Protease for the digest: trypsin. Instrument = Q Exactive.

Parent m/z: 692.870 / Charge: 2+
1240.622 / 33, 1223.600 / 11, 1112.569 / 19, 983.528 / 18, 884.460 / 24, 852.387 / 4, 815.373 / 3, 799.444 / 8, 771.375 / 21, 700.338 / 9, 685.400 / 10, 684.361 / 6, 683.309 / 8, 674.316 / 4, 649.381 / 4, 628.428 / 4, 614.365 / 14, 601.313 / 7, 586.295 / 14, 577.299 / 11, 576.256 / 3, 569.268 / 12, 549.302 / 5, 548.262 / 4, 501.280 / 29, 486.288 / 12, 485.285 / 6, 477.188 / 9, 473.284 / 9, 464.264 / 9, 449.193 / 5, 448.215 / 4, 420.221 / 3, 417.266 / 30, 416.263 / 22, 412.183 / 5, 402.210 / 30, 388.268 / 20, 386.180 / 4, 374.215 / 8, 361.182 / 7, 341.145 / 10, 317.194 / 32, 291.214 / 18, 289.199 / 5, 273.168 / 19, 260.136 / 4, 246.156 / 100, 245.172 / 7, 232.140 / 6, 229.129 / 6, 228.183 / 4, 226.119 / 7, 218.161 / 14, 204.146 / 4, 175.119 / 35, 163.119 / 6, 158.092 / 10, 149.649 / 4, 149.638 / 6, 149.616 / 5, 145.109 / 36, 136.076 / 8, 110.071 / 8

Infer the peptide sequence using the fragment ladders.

Precursor m/z 692.870, charge 2+, neutral mass 1383.725 Da.

From a start of water plus a proton (19.018), the y ions read from the C-terminal end:
y1 175.119: +156.101 = R
y2 246.156: +71.037 = A
y3 361.182: +115.026 = D
y5 586.295: +225.113 = a mass that would fit P + Q
y6 700.338: +114.043 = N
y7 771.375: +71.037 = A
y8 884.460: +113.085 = L/I
y9 983.528: +99.068 = V
y10 1112.569: +129.041 = E
Remaining mass between the last y ion and MH+: 272.16 = Q with the terminal +144.10

The b series is read from the N-terminus and starts from a proton (1.007):
b1 273.168: +272.161 = Q with the terminal +144.10
b2 402.210: +129.042 = E
b3 501.280: +99.070 = V
b4 614.365: +113.085 = L/I
b5 685.400: +71.035 = A
b6 799.444: +114.044 = N

Partial sequence: (+144.10)-QEVLAN{225.113}DAR. L is written for L/I.

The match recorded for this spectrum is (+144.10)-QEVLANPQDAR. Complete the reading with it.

225.113: PQ, 225.111 by calculation
The peptide's calculated mass is 1383.723 Da.

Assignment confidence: 99%
Identified fragments: [(175.119, "y_1"), (246.156, "y_2"), (361.182, "y_3"), (586.295, "y_5"), (700.338, "y_6"), (771.375, "y_7"), (884.460, "y_8"), (983.528, "y_9"), (1112.569, "y_10"), (273.168, "b_1"), (402.210, "b_2"), (501.280, "b_3"), (614.365, "b_4"), (685.400, "b_5"), (799.444, "b_6"), (158.092, "y_1-NH3"), (229.129, "y_2-NH3"), (569.268, "y_5-NH3"), (683.309, "y_6-NH3"), (245.172, "a_1"), (374.215, "a_2"), (473.284, "a_3"), (684.361, "prec-NH3²⁺"), (226.119, "PQ internal"), (341.145, "PQD internal"), (412.183, "PQDA internal"), (145.109, "tag ion")]